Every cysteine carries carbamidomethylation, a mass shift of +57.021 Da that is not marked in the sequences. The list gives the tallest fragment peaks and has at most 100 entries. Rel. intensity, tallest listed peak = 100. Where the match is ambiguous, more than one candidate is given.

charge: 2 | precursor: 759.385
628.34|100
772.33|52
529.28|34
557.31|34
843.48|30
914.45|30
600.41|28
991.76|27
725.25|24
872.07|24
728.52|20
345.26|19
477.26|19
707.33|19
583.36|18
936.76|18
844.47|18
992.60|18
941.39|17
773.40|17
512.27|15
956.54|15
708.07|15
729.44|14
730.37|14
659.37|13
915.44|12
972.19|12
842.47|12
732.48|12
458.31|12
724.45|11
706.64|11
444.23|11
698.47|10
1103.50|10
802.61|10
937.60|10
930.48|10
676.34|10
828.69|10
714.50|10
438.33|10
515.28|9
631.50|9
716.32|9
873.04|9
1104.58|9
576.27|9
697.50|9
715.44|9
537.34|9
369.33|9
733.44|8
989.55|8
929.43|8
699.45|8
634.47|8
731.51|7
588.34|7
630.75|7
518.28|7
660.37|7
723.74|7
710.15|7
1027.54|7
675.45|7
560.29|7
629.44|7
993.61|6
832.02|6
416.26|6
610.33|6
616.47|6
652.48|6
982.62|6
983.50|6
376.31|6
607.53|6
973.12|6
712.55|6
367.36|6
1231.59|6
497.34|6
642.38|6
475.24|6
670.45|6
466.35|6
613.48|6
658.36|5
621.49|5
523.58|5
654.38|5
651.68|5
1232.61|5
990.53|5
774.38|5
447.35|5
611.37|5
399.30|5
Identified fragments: 376.31 y4; 447.35 y5 +A; 518.28 y6 +A; 631.50 y7 +L; 728.52 y8 +P; 842.47 y9 +N; 989.55 y10 +F; 1103.50 y11 +N; 1231.59 y12 +Q; 616.47 y12^2; 529.28 b5; 676.34 b6 +F; 613.48 y7-H2O; 512.27 b5-NH3; 658.36 b6-H2O; 659.37 b6-NH3; 772.33 b7-H2O; 982.62 b9-H2O; 660.37 b6-NH3 13C; 773.40 b7-H2O 13C; 990.53 y10 13C; 1232.61 y12 13C
Best candidate: NTAQNFNPLAATAGK (99%)
Mods: none
Theoretical neutral mass: 1516.7634 Da
Share of listed intensity explained: 22%
Source protein: 3-oxoadipate CoA-transferase (atoA, Q88I79)
Position in protein: 172-186
Taxon: Pseudomonas putida
Residues whose order the peaks leave open: N1-A3, T12-K15

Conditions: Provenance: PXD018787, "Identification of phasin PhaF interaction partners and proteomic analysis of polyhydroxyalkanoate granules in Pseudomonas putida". The sample analysed here came from Pseudomonas putida KT2440. The study identifies proteins interacting with the PHA granule phasin PhaF in Pseudomonas putida KT2440 by His6-PhaF pull-down compared with no-bait controls on Ni-Sepharose. Separately, the PHA granule-associated proteome was determined using granules isolated by glycerol or sucrose gradient methods from cells grown under nitrogen-limited, PHA-accumulating conditions. Sample details: strain: KT2440; material: PHA granules; medium: M63 nitrogen-limited minimal medium with 15 mM sodium octanoate; time: 24 hours; extract: sucrose gradient granule isolation. Digestion protease: trypsin. These are CID spectra acquired on LTQ Orbitrap Velos. Fragment masses are of low resolution, good to about 0.5 m/z.